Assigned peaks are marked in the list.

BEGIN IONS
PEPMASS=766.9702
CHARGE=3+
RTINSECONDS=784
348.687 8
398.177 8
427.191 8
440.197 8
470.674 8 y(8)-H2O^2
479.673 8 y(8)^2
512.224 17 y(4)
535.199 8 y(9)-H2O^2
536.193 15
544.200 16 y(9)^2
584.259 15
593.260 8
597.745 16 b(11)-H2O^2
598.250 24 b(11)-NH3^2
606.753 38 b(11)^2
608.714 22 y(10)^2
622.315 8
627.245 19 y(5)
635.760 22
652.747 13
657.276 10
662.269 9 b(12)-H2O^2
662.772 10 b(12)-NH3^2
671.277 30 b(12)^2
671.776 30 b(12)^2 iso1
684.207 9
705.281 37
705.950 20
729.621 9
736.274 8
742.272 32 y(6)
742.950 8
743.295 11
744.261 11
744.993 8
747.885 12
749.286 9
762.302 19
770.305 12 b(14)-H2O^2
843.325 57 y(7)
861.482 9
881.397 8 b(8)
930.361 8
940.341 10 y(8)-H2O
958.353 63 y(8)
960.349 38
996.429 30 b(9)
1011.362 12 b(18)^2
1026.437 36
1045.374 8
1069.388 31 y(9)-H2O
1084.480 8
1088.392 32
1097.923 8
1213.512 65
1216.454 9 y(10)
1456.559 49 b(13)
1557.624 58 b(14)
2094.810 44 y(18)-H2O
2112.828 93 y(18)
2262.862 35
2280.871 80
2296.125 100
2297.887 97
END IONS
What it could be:
- DAPKPQEDDSEEDTDDSM[Oxidation]MK (confidence 50%)
- DAPKPQEDDSEEDTDDSMM[Oxidation]K (confidence 50%)
The fragments leave the site open.

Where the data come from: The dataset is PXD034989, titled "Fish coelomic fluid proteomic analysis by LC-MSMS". The sample: organism: Oncorhynchus mykiss. enzyme=trypsin. The instrument used was timsTOF Pro.